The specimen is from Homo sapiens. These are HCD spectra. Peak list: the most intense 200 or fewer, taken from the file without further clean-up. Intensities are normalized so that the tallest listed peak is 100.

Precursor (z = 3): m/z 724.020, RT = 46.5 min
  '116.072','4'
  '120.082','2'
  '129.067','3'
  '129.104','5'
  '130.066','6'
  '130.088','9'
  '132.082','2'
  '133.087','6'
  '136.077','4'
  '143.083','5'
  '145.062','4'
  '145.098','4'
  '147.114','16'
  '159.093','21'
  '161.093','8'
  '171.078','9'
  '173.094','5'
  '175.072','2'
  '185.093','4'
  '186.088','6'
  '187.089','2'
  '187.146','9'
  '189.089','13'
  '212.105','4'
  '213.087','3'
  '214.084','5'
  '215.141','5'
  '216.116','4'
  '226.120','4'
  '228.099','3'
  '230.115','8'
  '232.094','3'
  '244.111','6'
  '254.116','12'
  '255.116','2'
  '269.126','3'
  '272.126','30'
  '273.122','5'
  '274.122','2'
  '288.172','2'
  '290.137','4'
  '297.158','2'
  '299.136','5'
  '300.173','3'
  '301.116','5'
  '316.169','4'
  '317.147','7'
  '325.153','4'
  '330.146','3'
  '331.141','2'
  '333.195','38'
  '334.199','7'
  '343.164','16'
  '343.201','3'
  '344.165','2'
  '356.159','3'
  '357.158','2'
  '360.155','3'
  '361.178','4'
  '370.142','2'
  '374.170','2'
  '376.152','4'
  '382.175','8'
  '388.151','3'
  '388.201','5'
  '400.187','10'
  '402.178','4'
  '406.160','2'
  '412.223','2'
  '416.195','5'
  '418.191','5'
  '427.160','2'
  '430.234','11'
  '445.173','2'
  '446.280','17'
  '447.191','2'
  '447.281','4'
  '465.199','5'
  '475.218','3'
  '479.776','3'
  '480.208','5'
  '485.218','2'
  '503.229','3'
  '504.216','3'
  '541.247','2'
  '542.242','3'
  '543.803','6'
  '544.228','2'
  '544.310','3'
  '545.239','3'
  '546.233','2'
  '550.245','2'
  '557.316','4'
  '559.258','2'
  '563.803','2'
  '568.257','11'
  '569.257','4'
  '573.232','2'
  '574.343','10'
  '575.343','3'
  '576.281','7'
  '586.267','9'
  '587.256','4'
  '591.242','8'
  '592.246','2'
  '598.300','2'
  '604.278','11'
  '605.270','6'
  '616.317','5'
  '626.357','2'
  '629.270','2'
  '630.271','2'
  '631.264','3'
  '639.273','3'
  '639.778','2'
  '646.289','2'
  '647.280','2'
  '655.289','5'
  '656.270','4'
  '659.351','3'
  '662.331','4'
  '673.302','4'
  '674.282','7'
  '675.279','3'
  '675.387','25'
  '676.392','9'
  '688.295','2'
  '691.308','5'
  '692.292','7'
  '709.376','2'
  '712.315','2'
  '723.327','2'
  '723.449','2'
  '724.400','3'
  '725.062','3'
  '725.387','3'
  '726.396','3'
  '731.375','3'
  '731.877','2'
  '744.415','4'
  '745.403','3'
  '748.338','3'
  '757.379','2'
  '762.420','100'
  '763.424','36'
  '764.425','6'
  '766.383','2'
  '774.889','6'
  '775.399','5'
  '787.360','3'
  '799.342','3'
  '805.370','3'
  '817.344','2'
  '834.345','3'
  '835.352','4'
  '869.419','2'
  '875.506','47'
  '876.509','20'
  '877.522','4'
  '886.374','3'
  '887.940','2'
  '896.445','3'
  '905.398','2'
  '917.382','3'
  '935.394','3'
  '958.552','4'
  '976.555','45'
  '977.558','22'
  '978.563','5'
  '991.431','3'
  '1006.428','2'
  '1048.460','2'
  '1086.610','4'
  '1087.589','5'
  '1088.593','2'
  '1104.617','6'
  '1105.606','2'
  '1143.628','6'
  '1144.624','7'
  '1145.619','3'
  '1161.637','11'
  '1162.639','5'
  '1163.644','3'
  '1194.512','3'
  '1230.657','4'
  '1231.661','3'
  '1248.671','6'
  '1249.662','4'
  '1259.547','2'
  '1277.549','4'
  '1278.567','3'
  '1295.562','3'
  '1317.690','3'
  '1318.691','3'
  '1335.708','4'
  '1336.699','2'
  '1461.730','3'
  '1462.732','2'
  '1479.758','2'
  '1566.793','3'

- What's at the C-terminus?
  Lysine, symbol K.

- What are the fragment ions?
  m/z 147.114: y1 +K
m/z 333.195: y2 +W
m/z 446.280: y3 +L
m/z 574.343: y4 +Q
m/z 675.387: y5 +T
m/z 762.420: y6 +S
m/z 875.506: y7 +L
m/z 976.555: y8 +T
m/z 1104.617: y9 +Q
m/z 1161.637: y10 +G
m/z 1248.671: y11 +S
m/z 1335.708: y12 +S
m/z 1479.758: y14 +GS
m/z 1566.793: y15 +S
m/z 189.089: b2 +ST
m/z 290.137: b3 +T
m/z 361.178: b4 +A
m/z 604.278: b6 +GW
m/z 691.308: b7 +S
m/z 748.338: b8 +G
m/z 1194.512: b13
m/z 1295.562: b14 +T
m/z 129.104: y1-H2O
m/z 130.088: y1-NH3
m/z 316.169: y2-NH3
m/z 557.316: y4-NH3
m/z 744.415: y6-H2O
m/z 958.552: y8-H2O
m/z 479.776: y8-H2O^2
m/z 1086.610: y9-H2O
m/z 1087.589: y9-NH3
m/z 543.803: y9-H2O^2
m/z 1143.628: y10-H2O
m/z 1230.657: y11-H2O
m/z 1317.690: y12-H2O
m/z 659.351: y12-H2O^2
m/z 731.375: y14-H2O^2
m/z 774.889: y15-H2O^2
m/z 896.445: y17-H2O^2
m/z 171.078: b2-H2O
m/z 272.126: b3-H2O
m/z 343.164: b4-H2O
m/z 400.187: b5-H2O
m/z 586.267: b6-H2O
m/z 673.302: b7-H2O
m/z 1277.549: b14-H2O
m/z 161.093: a2
m/z 576.281: a6
m/z 129.067: int(AG)
m/z 145.062: int(SG)
m/z 145.098: int(TA-CO)
m/z 173.094: int(TA)
m/z 175.072: int(SS)
m/z 186.088: int(GQ)
m/z 187.146: int(TL-CO)
m/z 212.105: int(QT-H2O)
m/z 214.084: int(SGS-H2O)
m/z 215.141: int(TL)
m/z 216.116: int(GW-CO)
m/z 230.115: int(QT)
m/z 232.094: int(SGS)
m/z 244.111: int(GW)
m/z 273.122: int(SGQ)
m/z 274.122: int(WS)
m/z 299.136: int(STQ-H2O)
m/z 300.173: int(LW)
m/z 317.147: int(STQ)
m/z 331.141: int(GWS)
m/z 343.201: int(QTL)
m/z 360.155: int(SSGQ)
m/z 374.170: int(SGQT)
m/z 402.178: int(AGWS)
m/z 416.195: int(TAGW)
m/z 430.234: int(QTLS)
m/z 159.093: imm. W
m/z 334.199: y2 13C
m/z 344.165: b4-H2O 13C
m/z 447.281: y3 13C
m/z 544.310: y9-H2O^2 13C
m/z 575.343: y4 13C
m/z 676.392: y5 13C
m/z 731.877: y14-H2O^2 13C
m/z 763.424: y6 13C
m/z 764.425: y6 13C2
m/z 876.509: y7 13C
m/z 977.558: y8 13C
m/z 978.563: y8 13C2
m/z 1088.593: y9-NH3 13C
m/z 1144.624: y10-H2O 13C
m/z 1145.619: y10-H2O 13C2
m/z 1162.639: y10 13C
m/z 1163.644: y10 13C2
m/z 1231.661: y11-H2O 13C
m/z 1318.691: y12-H2O 13C

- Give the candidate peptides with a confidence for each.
  1. STTAGWSGSSSGQTLSTQLWK (99%)

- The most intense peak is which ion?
  Ion y6 is the peak at m/z 762.420: the last 6 residues (STQLWK), charge 1+.

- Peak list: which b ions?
  b2, b3, b4, b6, b7, b8, b13 and b14.

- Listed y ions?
  y1, y2, y3, y4, y5, y6, y7, y8, y9, y10, y11, y12, y14 and y15.

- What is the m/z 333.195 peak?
  The identity of the m/z 333.195 peak is y2: the last 2 residues (WK), charge 1+.